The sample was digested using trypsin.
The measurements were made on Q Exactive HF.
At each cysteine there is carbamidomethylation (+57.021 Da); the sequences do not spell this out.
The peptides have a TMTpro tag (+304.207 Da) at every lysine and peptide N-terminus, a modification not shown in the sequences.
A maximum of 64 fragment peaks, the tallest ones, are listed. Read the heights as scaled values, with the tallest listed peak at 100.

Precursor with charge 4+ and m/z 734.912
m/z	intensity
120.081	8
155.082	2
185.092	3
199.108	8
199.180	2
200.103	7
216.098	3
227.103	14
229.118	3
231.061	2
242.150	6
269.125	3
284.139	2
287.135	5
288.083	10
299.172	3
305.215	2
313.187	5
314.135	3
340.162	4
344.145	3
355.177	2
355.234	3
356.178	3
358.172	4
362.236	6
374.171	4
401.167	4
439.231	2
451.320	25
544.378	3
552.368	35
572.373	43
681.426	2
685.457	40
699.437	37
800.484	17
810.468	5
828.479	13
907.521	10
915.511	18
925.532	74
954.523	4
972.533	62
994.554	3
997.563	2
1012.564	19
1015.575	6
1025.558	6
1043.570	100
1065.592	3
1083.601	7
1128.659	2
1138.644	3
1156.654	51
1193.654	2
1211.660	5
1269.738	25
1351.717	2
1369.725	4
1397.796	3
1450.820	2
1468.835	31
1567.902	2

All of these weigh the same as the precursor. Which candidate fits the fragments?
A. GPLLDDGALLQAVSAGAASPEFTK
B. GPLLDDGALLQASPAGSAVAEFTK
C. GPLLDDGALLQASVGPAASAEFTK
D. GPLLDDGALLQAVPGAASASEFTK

Select A (GPLLDDGALLQAVSAGAASPEFTK). The b and y ion matches total 21 for A, 15 for B, 15 for C and 17 for D.

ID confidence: 99%
Peaks accounted for: 451.32 y1, 552.37 y2, 699.44 y3, 828.48 y4, 925.53 y5, 1012.56 y6, 1083.60 y7, 1211.66 y9, 1369.73 y11, 362.24 b1, 572.37 b3, 685.46 b4, 800.48 b5, 915.51 b6, 972.53 b7, 1043.57 b8, 1156.65 b9, 1269.74 b10, 1397.80 b11, 1468.84 b12, 1567.90 b13, 681.43 y3-H2O, 810.47 y4-H2O, 907.52 y5-H2O, 994.55 y6-H2O, 1065.59 y7-H2O, 1193.65 y9-H2O, 1351.72 y11-H2O, 954.52 b7-H2O, 1025.56 b8-H2O, 1138.64 b9-H2O, 1450.82 b12-H2O, 544.38 a3, 1015.58 a8, 1128.66 a9, 185.09 internal-SP, 199.11 internal-PE-CO, 200.10 internal-QA, 216.10 internal-SAG, 227.10 internal-PE, 229.12 internal-LD, 231.06 internal-DD, 242.15 internal-LQ, 287.14 internal-SAGA, 288.08 internal-DDG, 299.17 internal-QAV, 313.19 internal-LQA, 314.14 internal-SPE, 344.15 internal-LDD, 355.23 internal-LLQ, 374.17 internal-PEF, 401.17 internal-LDDG, 120.08 Imm-F, 305.22 tag ion